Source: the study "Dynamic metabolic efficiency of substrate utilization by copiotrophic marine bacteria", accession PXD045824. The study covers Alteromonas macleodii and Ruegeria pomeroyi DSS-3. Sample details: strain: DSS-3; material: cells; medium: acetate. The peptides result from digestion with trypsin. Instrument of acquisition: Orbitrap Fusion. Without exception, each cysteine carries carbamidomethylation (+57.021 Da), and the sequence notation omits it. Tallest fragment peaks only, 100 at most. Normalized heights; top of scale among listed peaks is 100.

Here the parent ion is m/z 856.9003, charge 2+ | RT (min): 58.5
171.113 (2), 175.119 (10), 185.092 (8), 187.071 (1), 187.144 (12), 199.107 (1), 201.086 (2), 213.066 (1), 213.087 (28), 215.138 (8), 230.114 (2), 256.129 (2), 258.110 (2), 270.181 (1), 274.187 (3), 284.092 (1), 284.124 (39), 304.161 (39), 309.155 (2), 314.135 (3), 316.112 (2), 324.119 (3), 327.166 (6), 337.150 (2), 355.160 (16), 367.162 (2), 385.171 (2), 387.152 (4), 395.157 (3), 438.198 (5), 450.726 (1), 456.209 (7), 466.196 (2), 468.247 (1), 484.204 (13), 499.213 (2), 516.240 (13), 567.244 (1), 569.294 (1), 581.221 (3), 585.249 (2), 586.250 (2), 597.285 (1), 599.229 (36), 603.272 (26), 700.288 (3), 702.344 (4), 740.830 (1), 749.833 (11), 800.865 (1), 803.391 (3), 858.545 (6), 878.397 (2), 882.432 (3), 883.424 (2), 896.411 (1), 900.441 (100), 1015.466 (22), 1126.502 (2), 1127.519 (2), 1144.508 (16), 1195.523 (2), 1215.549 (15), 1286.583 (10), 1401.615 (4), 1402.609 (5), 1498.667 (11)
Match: ITPDAAEDPTVSPDER (confident)
PTMs: none | Explained intensity: 88% | Backbone bonds with an ion: 13 of 15 | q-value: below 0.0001 | Source protein: DNA polymerase III subunit gamma/tau (dnaX, Q5LML3) | Species: Ruegeria pomeroyi | Order taken from the database: I1-T2, P13-D14
Peak annotations:
m/z 900.44: y8
m/z 284.12: internal-PDA
m/z 304.16: y2
m/z 599.23: internal-PDAAED
m/z 213.09: internal-PD
m/z 603.27: y5
m/z 1015.47: y9
m/z 355.16: internal-PDAA
m/z 1144.51: y10
m/z 1215.55: y11
m/z 484.20: internal-PDAAE
m/z 516.24: y4
m/z 187.14: a2
m/z 1498.67: y14
m/z 749.83: y14^2
m/z 175.12: y1
m/z 1286.58: y12
m/z 185.09: internal-SP
m/z 215.14: b2
m/z 1402.61: y13 isotope
m/z 1401.62: y13
m/z 387.15: internal-DAAE
m/z 702.34: y6
m/z 882.43: y8-18
m/z 803.39: y7
m/z 314.14: internal-TPD
m/z 883.42: y8-17
m/z 385.17: internal-TPDA
m/z 499.21: y4-17
m/z 1126.50: y10-18
m/z 171.11: internal-TP-28
m/z 586.25: y5-17
m/z 316.11: internal-AED
m/z 201.09: internal-AE
m/z 258.11: internal-DAA
m/z 450.73: y8^2
m/z 199.11: internal-TP
m/z 569.29: b6
m/z 740.83: y14-18^2
m/z 187.07: internal-DA
m/z 597.29: internal-PTVSPD